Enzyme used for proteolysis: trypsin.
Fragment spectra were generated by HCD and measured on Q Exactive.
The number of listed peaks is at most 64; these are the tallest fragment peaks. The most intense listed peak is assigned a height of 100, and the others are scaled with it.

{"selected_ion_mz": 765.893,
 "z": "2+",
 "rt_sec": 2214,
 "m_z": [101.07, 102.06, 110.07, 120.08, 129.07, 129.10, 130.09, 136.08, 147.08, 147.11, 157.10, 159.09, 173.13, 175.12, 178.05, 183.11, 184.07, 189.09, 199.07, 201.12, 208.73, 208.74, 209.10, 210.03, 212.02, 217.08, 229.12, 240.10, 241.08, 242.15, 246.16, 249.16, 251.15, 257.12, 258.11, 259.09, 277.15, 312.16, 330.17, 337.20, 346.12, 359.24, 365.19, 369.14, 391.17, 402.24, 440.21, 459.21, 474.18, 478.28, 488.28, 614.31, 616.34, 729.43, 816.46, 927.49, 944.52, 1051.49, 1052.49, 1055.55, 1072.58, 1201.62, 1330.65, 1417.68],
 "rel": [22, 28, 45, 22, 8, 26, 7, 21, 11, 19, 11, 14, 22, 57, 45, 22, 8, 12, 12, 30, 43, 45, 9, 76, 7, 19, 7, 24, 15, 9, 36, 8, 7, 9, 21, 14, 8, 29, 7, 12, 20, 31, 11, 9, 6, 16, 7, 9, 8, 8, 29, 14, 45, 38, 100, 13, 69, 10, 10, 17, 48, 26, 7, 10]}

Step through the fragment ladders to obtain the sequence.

A neutral mass of 1529.771 Da follows from the precursor at m/z 765.893 with charge 2+.

Here is the y series, read from the C-terminus and starting from water plus a proton (19.018):
y1 175.12: +156.10 = R
y2 246.16: +71.04 = A
y3 359.24: +113.08 = L/I
y4 488.28: +129.04 = E
y5 616.34: +128.06 = Q
y6 729.43: +113.09 = L/I
y7 816.46: +87.03 = S
y8 944.52: +128.06 = Q
y9 1072.58: +128.06 = Q
y10 1201.62: +129.04 = E
y11 1330.65: +129.03 = E
y12 1417.68: +87.03 = S
The last y ion falls 113.10 short of MH+, which corresponds to L/I

b ions: N-terminus first, starting mass one proton (1.007):
b2 201.12: +200.11 = possibly L/I + S, or T + V
b3 330.17: +129.05 = E
b4 459.21: +129.04 = E

Peptide match LSEEQQSLQELAR; calc. mass 1529.769 Da. The mass differences alone cannot distinguish L from I.

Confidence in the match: very strong, 99%
Labelled peaks:
| m/z | ion |
|---|---|
| 816.46 | y7 |
| 944.52 | y8 |
| 175.12 | y1 |
| 1072.58 | y9 |
| 616.34 | y5 |
| 729.43 | y6 |
| 246.16 | y2 |
| 359.24 | y3 |
| 201.12 | b2 |
| 312.16 | b3-H2O |
| 488.28 | y4 |
| 102.06 | immonium E |
| 1201.62 | y10 |
| 240.10 | EQ-H2O internal |
| 183.11 | b2-H2O |
| 101.07 | immonium Q |
| 173.13 | a2 |
| 258.11 | EQ internal |
| 346.12 | SEE internal |
| 217.08 | SE internal |
| 1055.55 | y9-NH3 |
| 241.08 | EE-H2O internal |
| 259.09 | EE internal |
| 927.49 | y8-NH3 |
| 199.07 | SE-H2O internal |
| 189.09 | SE-CO internal |
| 1417.68 | y12 |
| 459.21 | b4 |
| 242.15 | LQ internal |
| 257.12 | QQ internal |
| 474.18 | SEEQ internal |
| 1330.65 | y11 |
| 330.17 | b3 |